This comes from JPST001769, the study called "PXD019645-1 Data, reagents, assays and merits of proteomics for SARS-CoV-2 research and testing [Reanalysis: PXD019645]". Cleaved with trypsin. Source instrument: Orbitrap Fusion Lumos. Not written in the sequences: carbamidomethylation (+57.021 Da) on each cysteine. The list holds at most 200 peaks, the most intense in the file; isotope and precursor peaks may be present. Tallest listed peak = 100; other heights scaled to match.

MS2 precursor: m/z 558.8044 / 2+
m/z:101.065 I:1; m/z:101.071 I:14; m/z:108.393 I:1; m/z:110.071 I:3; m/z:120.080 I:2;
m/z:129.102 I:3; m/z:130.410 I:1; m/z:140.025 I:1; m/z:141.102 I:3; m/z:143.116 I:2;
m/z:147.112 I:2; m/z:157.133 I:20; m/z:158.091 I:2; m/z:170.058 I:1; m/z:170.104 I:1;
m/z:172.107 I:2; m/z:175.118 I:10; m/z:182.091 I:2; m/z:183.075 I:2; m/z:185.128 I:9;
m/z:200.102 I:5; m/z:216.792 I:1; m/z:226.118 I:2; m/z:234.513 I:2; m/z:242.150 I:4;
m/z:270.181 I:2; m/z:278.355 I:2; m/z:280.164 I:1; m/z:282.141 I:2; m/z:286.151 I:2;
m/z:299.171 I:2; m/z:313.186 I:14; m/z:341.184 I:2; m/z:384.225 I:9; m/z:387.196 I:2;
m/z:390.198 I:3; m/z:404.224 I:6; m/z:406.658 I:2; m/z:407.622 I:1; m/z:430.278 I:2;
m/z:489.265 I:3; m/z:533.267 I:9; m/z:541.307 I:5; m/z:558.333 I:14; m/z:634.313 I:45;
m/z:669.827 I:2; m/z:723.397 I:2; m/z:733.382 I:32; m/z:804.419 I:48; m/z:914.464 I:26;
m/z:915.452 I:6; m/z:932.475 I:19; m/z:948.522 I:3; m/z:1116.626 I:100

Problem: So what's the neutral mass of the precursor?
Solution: 1115.594 Da, found by subtracting 1.00728 from the m/z and multiplying the difference by 2.

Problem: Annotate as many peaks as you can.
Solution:
* 175.118 = y1
* 404.224 = y3
* 533.267 = y4
* 634.313 = y5
* 733.382 = y6
* 804.419 = y7
* 932.475 = y8
* 185.128 = b2
* 313.186 = b3
* 384.225 = b4
* 158.091 = y1-NH3
* 286.151 = y2-NH3
* 387.196 = y3-NH3
* 914.464 = y8-H2O
* 915.452 = y8-NH3
* 157.133 = a2
* 172.107 = QA-CO internal
* 200.102 = QA internal
* 242.150 = LQ internal
* 299.171 = QAV internal
* 101.071 = imm(Q)

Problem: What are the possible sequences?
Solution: ALQAVTETQR
Confidence in the match: very high, 99%

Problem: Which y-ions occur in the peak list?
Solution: y1, y3, y4, y5, y6, y7 and y8.

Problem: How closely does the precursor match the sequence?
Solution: That is an error of +0.7 ppm, since the calculated m/z is 558.8040.